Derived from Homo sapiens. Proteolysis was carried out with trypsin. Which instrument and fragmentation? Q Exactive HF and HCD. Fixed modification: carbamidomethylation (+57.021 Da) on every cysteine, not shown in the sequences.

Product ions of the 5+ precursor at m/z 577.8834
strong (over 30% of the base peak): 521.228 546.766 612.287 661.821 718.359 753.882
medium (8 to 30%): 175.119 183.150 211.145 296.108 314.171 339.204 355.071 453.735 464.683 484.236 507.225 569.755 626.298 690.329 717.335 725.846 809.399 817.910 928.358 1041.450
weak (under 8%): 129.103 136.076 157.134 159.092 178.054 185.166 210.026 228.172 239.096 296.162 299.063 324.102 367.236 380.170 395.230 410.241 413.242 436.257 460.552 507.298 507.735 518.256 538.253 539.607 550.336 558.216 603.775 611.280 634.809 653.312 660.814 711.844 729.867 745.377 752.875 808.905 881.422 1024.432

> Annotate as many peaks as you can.
y_1	175.119
y_7(2+)	453.735
y_8(2+)	518.256
y_9(2+)	546.766
y_10(2+)	612.287
y_11(2+)	661.821
y_12(2+)	718.359
y_13(2+)	753.882
y_14(2+)	817.910
b_2	324.102
b_4	558.216
b_8	928.358
b_8(2+)	464.683
b_9	1041.450
b_9(2+)	521.228
b_10(2+)	569.755
b_11(2+)	626.298
b_12(2+)	690.329
b_13(2+)	725.846
y_9-NH3(2+)	538.253
y_10-NH3(2+)	603.775
y_11-NH3(2+)	653.312
y_14-H2O(2+)	808.905
y_14-NH3(2+)	809.399
b_13-NH3(2+)	717.335
a_2	296.108
int LP-CO	183.150
int LP	211.145
int PLQ	339.204
int PLQA	410.241
imm(Y)	136.076

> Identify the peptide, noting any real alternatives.
CYPHPGSELPLQALVMGEGTCEKRR
Conf.: 0.99

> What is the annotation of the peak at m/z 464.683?
The m/z 464.683 peak is b_8(2+), meaning the first 8 residues (CYPHPGSE), charge 2+.